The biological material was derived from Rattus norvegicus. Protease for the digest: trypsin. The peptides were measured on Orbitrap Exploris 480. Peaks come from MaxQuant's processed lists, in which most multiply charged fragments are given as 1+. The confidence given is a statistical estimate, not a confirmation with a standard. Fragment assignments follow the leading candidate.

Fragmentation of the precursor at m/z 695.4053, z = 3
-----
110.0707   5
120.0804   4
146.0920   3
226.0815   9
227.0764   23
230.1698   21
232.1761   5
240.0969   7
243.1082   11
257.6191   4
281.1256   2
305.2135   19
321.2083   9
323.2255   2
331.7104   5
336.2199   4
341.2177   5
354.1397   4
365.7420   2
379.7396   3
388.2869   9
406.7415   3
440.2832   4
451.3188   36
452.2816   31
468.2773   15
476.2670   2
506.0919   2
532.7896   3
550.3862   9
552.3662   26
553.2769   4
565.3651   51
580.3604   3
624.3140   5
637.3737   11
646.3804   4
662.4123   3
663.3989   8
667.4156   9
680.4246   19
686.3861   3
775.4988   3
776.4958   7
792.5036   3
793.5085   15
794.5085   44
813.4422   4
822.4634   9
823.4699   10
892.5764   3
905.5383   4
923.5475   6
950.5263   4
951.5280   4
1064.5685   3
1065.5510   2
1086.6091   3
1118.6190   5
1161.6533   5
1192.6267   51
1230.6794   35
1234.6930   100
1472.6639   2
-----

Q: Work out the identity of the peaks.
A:
- 120.0804: immonium F
- 305.2135: whole tag
- 331.7104: y3-H2O++
- 341.2177: internal QVL
- 451.3188: y1+
- 452.2816: b1+
- 552.3662: y2+
- 565.3651: b2+
- 662.4123: y3-H2O+
- 663.3989: y3-NH3+
- 680.4246: y3+
- 775.4988: y4-H2O+
- 793.5085: y4+
- 822.4634: b4+
- 823.4699: b4+ isotope
- 892.5764: y5+
- 950.5263: b5+
- 951.5280: b5+ isotope
- 1064.5685: b6+
- 1192.6267: b7+

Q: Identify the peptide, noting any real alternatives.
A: [TMTpro]-FLEQQNQVLQTK[TMTpro]
Estimated probability: 99%